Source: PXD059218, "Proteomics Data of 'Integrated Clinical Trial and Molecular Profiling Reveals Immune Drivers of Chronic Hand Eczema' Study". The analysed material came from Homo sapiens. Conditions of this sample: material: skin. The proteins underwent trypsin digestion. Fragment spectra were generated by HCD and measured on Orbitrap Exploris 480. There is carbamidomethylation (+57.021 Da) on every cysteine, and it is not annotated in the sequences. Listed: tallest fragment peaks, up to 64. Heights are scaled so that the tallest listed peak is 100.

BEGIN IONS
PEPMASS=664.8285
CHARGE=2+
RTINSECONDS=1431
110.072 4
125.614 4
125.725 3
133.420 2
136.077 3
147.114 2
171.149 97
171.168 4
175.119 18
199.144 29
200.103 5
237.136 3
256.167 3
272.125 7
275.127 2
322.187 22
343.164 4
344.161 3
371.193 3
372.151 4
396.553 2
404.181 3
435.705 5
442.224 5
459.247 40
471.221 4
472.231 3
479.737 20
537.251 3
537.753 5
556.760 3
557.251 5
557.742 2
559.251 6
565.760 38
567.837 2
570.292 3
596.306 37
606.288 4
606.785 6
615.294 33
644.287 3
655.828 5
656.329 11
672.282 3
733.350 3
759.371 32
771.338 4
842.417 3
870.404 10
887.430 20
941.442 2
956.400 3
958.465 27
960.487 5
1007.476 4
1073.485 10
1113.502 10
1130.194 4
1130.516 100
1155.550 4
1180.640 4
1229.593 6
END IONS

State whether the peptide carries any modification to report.
No, nothing to report.

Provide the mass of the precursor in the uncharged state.
M = (m/z − 1.00728) × 2 = 1327.642 Da.

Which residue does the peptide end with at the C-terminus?
Arginine [R].

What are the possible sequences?
VVGDAQYHHFR (0.99)

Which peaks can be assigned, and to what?
y9 1130.516, a2 171.149, y3 459.247, y9^2 565.760, y4 596.306, y10^2 615.294, y5 759.371, b2 199.144, y7 958.465, y2 322.187, y6 887.430, y7^2 479.737, y1 175.119, y8 1073.485, b8 870.404, internal VGD 272.125, y10-NH3^2 606.785, y10 1229.593, y9-NH3^2 557.251, b5 442.224, internal AQ 200.103, b8^2 435.705, precursor-H2O^2 655.828, internal GDAQ 372.151, y7-NH3^2 471.221, internal VGDA 343.164, y10-H2O^2 606.288, immonium H 110.072, b9 1007.476, a8 842.417, y8^2 537.251, b3 256.167, b7 733.350, b4 371.193, b6 570.292, y9-H2O^2 556.760, immonium Y 136.077, y7-NH3 941.442, internal HH 275.127

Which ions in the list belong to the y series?
y1, y2, y3, y4, y5, y6, y7, y8, y9 and y10.

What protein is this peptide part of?
Galectin-7 (LGALS7, P47929), residues 101 to 111.

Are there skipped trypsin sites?
Missed cleavages: none.